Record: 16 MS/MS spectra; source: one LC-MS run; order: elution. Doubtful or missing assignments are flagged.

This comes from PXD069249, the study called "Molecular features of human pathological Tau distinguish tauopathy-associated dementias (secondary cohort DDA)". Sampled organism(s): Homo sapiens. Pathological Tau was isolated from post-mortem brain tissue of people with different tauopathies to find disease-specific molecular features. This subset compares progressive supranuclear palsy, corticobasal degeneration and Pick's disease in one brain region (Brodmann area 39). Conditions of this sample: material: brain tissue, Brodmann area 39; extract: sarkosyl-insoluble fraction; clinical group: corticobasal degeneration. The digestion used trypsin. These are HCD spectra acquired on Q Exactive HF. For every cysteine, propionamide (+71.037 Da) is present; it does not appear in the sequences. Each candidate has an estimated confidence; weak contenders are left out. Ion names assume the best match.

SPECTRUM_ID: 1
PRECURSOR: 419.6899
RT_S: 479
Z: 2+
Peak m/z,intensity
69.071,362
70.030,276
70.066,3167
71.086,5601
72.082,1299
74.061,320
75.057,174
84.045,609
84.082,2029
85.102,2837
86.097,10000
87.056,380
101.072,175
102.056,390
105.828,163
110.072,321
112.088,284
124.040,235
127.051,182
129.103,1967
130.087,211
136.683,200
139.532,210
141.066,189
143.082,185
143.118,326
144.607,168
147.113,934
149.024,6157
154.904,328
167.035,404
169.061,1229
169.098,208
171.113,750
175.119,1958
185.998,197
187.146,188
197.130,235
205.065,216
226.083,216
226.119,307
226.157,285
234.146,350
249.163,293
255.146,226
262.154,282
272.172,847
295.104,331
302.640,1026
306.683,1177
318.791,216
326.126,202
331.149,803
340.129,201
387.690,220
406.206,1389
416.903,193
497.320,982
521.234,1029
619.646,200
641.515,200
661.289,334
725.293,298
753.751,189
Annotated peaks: imm(L/I) at 86.10, y1 at 175.12, y4 at 406.21, y5 at 521.23, b2 at 171.11, y7-CH4SO at 661.29, a2 at 143.12, y7 at 725.29, imm(R-NH3) at 112.09, y2 at 262.15, precursor-CH4SO(2+) at 387.69, y6-NH3(2+) at 326.13
Matches: {"IGM[+15.9949]DGSSR": 0.99}

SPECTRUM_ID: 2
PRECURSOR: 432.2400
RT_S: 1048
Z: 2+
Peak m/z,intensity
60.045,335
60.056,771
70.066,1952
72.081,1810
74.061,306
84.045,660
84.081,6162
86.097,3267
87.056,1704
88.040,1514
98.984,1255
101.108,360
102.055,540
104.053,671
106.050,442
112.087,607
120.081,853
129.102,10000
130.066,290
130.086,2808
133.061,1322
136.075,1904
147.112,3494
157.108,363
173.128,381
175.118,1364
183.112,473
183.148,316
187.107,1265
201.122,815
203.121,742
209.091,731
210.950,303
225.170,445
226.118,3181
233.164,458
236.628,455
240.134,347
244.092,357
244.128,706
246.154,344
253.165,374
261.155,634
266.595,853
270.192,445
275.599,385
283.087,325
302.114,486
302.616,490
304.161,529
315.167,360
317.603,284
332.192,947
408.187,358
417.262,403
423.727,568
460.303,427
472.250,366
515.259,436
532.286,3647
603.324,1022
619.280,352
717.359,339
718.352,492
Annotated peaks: y1-H2O at 129.10, imm(K-NH3) at 84.08, b4 at 532.29, y1 at 147.11, imm(L/I) at 86.10, y1-NH3 at 130.09, imm(N) at 87.06, imm(D) at 88.04, b5 at 603.32, y3 at 332.19, imm(F) at 120.08, y2-NH3 at 244.13, y2 at 261.16, imm(R-NH3) at 112.09, precursor-NH3(2+) at 423.73, b2 at 270.19, b4-NH3 at 515.26, b3 at 417.26, b2-NH3 at 253.17, imm(K) at 101.11, y3-NH3 at 315.17
Matches: {"RLFDANK": 0.99}

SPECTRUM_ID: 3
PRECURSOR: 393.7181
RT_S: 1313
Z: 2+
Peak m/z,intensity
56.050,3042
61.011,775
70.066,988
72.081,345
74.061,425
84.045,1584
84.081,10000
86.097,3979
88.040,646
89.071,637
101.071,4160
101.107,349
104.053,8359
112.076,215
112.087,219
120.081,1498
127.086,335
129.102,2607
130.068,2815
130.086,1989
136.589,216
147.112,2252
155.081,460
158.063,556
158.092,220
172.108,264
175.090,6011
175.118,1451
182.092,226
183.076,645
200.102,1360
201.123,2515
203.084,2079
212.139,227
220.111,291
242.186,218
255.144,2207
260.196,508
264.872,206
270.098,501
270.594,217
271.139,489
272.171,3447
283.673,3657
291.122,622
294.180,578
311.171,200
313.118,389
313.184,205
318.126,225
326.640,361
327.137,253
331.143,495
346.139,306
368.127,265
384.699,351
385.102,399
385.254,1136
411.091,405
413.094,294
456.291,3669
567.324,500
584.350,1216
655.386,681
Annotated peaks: imm(M) at 104.05, a2 at 175.09, imm(Q) at 101.07, imm(L/I) at 86.10, y4 at 456.29, y2 at 272.17, y2-NH3 at 255.14, b2 at 203.08, imm(Q-NH3) at 84.05, y1 at 175.12, internal-AQ at 200.10, y5 at 584.35, y3 at 385.25, imm(P) at 70.07, y6 at 655.39, y5-NH3 at 567.32, b3 at 331.14, internal-AQA at 271.14, internal-AQ-CO at 172.11, y1-NH3 at 158.09, imm(R-NH3) at 112.09, internal-QAL at 313.18
Matches: {"MAQALPR": 0.99}

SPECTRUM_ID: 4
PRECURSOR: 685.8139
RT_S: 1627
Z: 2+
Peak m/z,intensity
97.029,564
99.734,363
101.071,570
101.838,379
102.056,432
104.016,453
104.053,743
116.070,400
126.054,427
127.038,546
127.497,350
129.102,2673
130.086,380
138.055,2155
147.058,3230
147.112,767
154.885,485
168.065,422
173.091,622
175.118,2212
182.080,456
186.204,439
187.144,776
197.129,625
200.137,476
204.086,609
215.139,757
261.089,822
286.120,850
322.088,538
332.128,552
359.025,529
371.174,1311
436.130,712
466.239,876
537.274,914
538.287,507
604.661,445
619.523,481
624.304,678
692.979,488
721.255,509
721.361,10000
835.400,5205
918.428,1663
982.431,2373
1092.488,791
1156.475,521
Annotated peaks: y6 at 721.36, y7 at 835.40, y8 at 982.43, y1 at 175.12, b3-H2O at 371.17, y4 at 537.27, y3 at 466.24, y9-CH4SO at 1092.49, a2 at 187.14, b2 at 215.14, imm(M) at 104.05, internal-CM[+15.9949]N at 436.13, y5 at 624.30, b2-H2O at 197.13, imm(Q) at 101.07, internal-CM[+15.9949] at 322.09, y9 at 1156.48
Matches: {"ITCM[+15.9949]NPSAYQR": 0.99}

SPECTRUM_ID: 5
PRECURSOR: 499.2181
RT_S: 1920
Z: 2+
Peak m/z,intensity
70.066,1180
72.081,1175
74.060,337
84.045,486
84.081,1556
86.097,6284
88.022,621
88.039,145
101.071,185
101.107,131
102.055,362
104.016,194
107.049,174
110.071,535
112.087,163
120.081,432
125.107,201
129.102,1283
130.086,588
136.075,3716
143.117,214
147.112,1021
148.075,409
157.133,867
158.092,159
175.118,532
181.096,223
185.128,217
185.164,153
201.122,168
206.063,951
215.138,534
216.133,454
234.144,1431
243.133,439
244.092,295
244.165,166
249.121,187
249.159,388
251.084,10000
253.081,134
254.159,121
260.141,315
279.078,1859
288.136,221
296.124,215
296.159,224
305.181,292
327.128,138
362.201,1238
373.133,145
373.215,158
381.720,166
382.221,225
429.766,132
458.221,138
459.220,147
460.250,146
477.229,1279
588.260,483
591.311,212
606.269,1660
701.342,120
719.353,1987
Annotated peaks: a2 at 251.08, imm(L/I) at 86.10, y5 at 719.35, b2 at 279.08, y4 at 606.27, y1 at 175.12, imm(E-H2O) at 84.05, y4-H2O at 588.26, imm(E) at 102.06, imm(Q) at 101.07, imm(R-NH3) at 112.09, y1-NH3 at 158.09, y5-H2O at 701.34
Matches: {"M[+15.9949]MLQECR": 0.55, "MM[+15.9949]LQECR": 0.25}

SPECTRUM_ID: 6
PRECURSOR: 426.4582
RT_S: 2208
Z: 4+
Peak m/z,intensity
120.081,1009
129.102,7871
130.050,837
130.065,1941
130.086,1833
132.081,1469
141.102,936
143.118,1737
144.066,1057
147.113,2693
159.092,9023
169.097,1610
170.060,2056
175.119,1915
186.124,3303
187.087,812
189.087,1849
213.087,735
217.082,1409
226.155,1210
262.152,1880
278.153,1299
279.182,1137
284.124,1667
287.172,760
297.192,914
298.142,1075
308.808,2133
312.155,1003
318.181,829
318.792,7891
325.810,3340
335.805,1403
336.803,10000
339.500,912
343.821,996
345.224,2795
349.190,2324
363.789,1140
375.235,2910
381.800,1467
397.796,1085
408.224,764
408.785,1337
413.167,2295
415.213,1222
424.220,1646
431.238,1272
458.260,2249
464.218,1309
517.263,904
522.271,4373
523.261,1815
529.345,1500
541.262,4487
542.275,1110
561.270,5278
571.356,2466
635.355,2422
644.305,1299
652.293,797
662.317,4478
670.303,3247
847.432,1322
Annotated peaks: imm(W) at 159.09, y1-H2O at 129.10, y5 at 561.27, b5 at 541.26, y6 at 662.32, b6 at 670.30, y1 at 147.11, y3 at 349.19, internal-PAED at 413.17, y1-NH3 at 130.09, internal-PDA at 284.12, y8(2+) at 424.22, y8 at 847.43, y4 at 464.22, y2 at 278.15, y6-H2O at 644.31, y8-H2O(2+) at 415.21, b2 at 226.16, b3-H2O at 279.18, internal-PAE at 298.14, b3 at 297.19, y9(2+) at 517.26, b6-H2O at 652.29, b4-H2O at 408.22, internal-GKT at 287.17
Matches: {"KPAEDEWGKTPDAMK": 0.99}

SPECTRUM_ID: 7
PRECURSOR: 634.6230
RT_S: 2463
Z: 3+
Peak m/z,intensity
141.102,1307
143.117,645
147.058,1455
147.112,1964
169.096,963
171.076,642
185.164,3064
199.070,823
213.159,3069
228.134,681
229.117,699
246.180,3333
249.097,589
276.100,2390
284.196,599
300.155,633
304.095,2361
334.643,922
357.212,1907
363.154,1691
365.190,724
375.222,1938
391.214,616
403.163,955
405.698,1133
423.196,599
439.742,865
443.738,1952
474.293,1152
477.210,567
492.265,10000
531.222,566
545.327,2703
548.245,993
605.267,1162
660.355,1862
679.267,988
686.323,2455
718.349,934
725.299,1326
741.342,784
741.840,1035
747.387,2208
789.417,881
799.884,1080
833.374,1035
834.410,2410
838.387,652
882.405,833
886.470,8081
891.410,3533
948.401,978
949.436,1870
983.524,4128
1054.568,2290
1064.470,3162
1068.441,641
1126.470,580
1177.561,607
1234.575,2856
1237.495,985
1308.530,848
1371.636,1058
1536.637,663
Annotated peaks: y2 at 246.18, y10 at 1064.47, y12 at 1234.58, y5 at 545.33, y13(2+) at 686.32, y8 at 834.41, a2 at 276.10, b2 at 304.10, y7 at 747.39, y1 at 147.11, y3 at 375.22, y3-H2O at 357.21, y9 at 949.44, y6 at 660.36, b6(2+) at 363.15, a1 at 147.06, b6 at 725.30, y4 at 474.29, y15(2+) at 799.88, y13 at 1371.64, y14-NH3(2+) at 741.84, b12(2+) at 679.27, b3 at 403.16, b5(2+) at 334.64, y14-H2O(2+) at 741.34, y7-H2O(2+) at 365.19, internal-EV at 229.12, internal-VQ at 228.13, b7 at 838.39, b9 at 1068.44, internal-AVE at 300.16, y11 at 1177.56, internal-HGID at 423.20, b8(2+) at 477.21, b4 at 531.22
Matches: {"CEVQHGIDDSSDAVEVK": 0.99}

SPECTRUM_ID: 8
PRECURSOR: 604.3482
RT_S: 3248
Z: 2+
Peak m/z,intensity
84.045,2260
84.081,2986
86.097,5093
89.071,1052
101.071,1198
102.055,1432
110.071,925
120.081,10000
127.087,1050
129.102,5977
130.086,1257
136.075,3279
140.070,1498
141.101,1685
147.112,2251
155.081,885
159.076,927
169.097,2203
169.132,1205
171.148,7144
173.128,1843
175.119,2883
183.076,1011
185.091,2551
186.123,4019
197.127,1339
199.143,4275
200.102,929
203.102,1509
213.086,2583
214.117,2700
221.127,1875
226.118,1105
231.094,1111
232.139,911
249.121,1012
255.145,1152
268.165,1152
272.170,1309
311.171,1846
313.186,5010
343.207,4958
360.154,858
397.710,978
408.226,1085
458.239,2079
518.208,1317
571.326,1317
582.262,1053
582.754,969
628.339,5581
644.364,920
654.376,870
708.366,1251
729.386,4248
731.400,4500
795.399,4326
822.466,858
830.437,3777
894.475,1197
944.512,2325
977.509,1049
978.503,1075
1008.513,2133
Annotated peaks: imm(L/I) at 86.10, y7 at 795.40, imm(K-NH3) at 84.08, y1 at 175.12, imm(E-H2O) at 84.05, y4 at 458.24, imm(E) at 102.06, y2 at 272.17, y6 at 708.37, y8 at 894.48, y2-NH3 at 255.15, imm(H) at 110.07
Matches: {"KKGVSIHEGPR": 0.90}

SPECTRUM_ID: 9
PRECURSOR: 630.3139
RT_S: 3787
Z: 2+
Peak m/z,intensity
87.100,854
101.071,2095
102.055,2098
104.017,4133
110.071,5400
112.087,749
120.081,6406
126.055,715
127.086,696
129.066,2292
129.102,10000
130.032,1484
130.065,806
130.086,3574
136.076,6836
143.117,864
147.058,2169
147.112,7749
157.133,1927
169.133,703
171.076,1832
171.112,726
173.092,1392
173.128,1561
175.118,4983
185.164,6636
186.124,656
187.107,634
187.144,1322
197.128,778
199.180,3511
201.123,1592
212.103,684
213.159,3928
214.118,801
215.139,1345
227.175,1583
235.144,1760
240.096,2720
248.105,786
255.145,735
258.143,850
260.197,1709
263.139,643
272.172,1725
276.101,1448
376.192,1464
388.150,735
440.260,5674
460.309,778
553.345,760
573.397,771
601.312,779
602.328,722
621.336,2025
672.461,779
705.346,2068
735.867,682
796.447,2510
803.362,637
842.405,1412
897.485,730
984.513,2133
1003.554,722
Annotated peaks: y4 at 440.26, y1 at 175.12, y7 at 796.45, a1 at 147.06, y9 at 984.51, y2 at 272.17, b2 at 276.10, a2 at 248.11, y5 at 553.35, imm(R-NH3) at 112.09, y2-NH3 at 255.15, y8 at 897.49
Matches: {"CTSTGWIPAPR": 0.99}

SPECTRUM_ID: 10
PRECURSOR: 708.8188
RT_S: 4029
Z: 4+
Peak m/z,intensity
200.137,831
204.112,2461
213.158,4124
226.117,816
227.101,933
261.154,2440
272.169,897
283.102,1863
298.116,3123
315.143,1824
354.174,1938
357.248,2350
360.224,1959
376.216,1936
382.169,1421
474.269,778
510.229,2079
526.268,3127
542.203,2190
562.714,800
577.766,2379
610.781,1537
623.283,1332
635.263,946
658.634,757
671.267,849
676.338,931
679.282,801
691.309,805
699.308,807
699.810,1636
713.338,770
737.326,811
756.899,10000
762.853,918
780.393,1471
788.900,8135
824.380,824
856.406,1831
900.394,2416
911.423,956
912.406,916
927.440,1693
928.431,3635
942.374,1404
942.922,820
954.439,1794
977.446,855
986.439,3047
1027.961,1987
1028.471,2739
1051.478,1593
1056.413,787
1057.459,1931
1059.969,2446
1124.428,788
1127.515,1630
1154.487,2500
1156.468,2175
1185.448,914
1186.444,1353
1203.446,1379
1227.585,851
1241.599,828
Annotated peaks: b2-NH3 at 298.12, y16(2+) at 986.44, y17(2+) at 1059.97, y3 at 376.22, b2 at 315.14, y16-CH4SO(2+) at 954.44, y7 at 927.44, y5 at 676.34, y12(2+) at 762.85, y15(2+) at 942.92, y5(3+) at 226.12
Matches: {"WQEGNVFSCSVM[+15.9949]HEALHNHYTQK": 0.90}

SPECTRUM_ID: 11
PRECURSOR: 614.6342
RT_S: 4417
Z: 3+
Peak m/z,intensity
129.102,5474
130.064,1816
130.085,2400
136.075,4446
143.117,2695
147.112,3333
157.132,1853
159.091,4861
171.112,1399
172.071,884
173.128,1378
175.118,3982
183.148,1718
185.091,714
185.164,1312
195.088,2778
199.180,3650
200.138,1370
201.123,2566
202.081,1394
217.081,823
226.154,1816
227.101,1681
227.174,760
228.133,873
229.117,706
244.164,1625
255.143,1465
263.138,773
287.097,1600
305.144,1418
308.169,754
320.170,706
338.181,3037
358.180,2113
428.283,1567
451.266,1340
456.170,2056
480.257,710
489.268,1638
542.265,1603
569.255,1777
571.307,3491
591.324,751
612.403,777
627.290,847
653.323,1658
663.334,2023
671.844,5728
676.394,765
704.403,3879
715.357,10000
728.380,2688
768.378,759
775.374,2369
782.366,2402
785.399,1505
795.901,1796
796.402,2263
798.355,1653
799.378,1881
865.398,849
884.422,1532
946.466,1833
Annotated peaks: y6 at 715.36, y1-H2O at 129.10, imm(W) at 159.09, y1 at 147.11, b2 at 195.09, y1-NH3 at 130.09, y6(2+) at 358.18, internal-PEDN at 456.17, internal-PEDNI at 569.26, y4 at 489.27, y7-NH3 at 884.42, b6-H2O(2+) at 305.14, b6 at 627.29, b3 at 308.17, b5 at 480.26
Matches: {"GHLATM[+15.9949]LNSWPEDNIK": 0.90}
Probably co-isolated: SIHLSDETNLNSPIRPYENPR, 4+, precursor 613.81. Ions: y1 at 175.12, b2 at 201.12, b3 at 338.18, b4 at 451.27, b6 at 653.32, y6 at 775.37, b7 at 782.37

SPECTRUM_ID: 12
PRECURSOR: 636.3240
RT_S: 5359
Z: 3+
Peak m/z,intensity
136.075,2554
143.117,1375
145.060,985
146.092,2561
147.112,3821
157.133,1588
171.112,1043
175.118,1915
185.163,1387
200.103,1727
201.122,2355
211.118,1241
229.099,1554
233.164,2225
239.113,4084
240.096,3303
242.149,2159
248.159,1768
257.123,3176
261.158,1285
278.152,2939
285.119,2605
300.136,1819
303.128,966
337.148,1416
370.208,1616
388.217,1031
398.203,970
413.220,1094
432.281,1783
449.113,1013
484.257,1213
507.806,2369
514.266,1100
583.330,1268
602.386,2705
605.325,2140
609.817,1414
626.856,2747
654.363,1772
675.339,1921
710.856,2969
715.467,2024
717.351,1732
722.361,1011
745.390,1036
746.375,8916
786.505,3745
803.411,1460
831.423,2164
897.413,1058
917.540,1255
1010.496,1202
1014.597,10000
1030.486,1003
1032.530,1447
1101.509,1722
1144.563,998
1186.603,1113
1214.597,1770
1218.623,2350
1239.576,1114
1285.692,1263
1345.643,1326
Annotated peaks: y13(2+) at 746.38, y1 at 147.11, y12(2+) at 710.86, y2 at 278.15, b4-H2O at 285.12, y10 at 1218.62, y15(2+) at 831.42, internal-GIA at 242.15, y11(2+) at 675.34, y8 at 1032.53, y10(2+) at 609.82, y6 at 745.39, b12-H2O at 1144.56, b2 at 145.06, b5-H2O at 398.20, b4 at 303.13
Matches: {"SGTGIAAMSVMRPEQIMK": 0.99}
Probably co-isolated: QQPMALAVALTK, 2+, precursor 635.87. Ions: y2 at 248.16, b2 at 257.12, y4 at 432.28, y6 at 602.39, y7 at 715.47, y8 at 786.51, y9 at 917.54, y10 at 1014.60

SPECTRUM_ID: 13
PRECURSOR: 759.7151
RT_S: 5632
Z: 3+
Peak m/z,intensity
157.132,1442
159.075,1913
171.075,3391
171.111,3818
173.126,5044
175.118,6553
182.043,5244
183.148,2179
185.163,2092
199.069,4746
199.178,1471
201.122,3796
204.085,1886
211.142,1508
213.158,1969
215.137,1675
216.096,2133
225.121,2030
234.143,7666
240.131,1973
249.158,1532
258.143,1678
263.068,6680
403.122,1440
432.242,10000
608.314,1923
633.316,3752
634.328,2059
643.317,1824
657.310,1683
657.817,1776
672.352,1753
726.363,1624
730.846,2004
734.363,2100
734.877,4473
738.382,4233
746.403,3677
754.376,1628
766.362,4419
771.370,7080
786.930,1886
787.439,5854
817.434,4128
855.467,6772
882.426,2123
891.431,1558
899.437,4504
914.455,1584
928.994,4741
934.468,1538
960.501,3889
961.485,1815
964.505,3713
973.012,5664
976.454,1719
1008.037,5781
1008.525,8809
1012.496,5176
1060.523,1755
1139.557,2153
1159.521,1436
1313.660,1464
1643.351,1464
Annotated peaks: y4 at 432.24, y2 at 234.14, y15(2+) at 855.47, b2 at 263.07, y18(2+) at 1008.04, b2-CH4SO at 199.07, y16(2+) at 928.99, b13(2+) at 766.36, precursor-CH4SO(3+) at 738.38, y8 at 817.43, y6 at 633.32, y9 at 964.51, y7 at 746.40, b12(2+) at 730.85, y14(2+) at 786.93, b11(2+) M+1 at 657.82, y18(3+) at 672.35, b11(2+) at 657.31, b16-H2O(2+) at 914.46, b4-H2O at 403.12
Matches: {"DM[+15.9949]ASFHERPIIFALSNPTSK": 0.99}

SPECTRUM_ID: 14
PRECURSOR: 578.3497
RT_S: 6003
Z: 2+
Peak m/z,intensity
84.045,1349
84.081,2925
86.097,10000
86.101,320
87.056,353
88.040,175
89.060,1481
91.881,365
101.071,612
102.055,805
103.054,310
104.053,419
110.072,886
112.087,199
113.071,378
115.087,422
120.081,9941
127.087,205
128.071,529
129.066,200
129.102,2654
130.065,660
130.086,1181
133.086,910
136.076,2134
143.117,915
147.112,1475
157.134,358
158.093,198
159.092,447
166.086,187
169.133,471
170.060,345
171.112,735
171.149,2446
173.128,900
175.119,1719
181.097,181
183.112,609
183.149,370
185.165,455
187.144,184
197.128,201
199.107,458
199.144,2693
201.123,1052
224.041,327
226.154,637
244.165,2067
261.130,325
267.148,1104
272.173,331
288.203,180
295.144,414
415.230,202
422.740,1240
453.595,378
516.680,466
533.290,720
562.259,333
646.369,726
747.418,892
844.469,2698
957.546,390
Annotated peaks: imm(L/I) at 86.10, y7 at 844.47, b2 at 199.14, a2 at 171.15, y1 at 175.12, y7(2+) at 422.74, y6 at 747.42, y5 at 646.37, y4 at 533.29, y8 at 957.55, imm(R-NH3) at 112.09, y1-NH3 at 158.09, y2 at 288.20
Matches: {"VVLPTLACLR": 0.99}

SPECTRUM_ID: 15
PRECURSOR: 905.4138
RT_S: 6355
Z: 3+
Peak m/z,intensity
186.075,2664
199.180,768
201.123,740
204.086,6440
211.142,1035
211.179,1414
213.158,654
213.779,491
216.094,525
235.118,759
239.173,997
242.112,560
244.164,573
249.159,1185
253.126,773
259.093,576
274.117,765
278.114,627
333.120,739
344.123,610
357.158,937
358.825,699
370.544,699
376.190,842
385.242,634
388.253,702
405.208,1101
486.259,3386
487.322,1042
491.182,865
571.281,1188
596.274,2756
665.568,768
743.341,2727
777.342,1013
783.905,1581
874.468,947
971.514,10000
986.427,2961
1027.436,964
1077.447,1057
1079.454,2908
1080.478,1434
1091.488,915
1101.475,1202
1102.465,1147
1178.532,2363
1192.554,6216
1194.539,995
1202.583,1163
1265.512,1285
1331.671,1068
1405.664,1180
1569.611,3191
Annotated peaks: y11 at 971.51, y11(2+) at 486.26, b9 at 1077.45, y5 at 487.32, y10 at 874.47, b4 at 491.18, y4 at 388.25, b3-H2O at 344.12, y5(2+) at 244.16
Matches: {"MTEEPLMCAYCVTEPGAGSDVAGIK": 0.90}

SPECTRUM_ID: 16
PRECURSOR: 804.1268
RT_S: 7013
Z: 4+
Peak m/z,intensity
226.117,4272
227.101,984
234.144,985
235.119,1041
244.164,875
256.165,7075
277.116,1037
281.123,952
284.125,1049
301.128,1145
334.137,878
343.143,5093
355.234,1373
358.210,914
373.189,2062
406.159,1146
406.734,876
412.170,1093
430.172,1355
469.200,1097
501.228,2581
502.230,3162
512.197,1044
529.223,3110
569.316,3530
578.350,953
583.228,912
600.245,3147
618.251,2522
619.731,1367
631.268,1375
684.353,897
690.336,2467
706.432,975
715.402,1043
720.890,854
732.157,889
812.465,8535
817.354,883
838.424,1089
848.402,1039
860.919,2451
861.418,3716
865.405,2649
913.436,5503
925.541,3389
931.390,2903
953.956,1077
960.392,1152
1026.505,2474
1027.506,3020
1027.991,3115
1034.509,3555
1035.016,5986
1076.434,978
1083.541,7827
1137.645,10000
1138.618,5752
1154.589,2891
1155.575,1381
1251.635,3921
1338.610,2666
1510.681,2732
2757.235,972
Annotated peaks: y10 at 1137.65, y7 at 812.47, y17(2+) M+1 at 1035.02, y15-NH3(2+) at 913.44, internal-PMN at 343.14, y17(2+) at 1034.51, y10(2+) at 569.32, y8 at 925.54, internal-PQFE at 502.23, b7-H2O at 600.25, internal-PMNW at 529.22, b7 at 618.25, internal-PQF at 373.19, internal-PQFEE at 631.27, internal-EWN at 430.17, b10 at 960.39, internal-FEE at 406.16, b6-H2O at 469.20, y6 at 715.40, y5 at 578.35, y6(2+) at 358.21, internal-PQFEEW at 817.35, y7(2+) at 406.73
Matches: {"STSGPGMPMNWPQFEEWNPDLPHTTTKK": 0.90}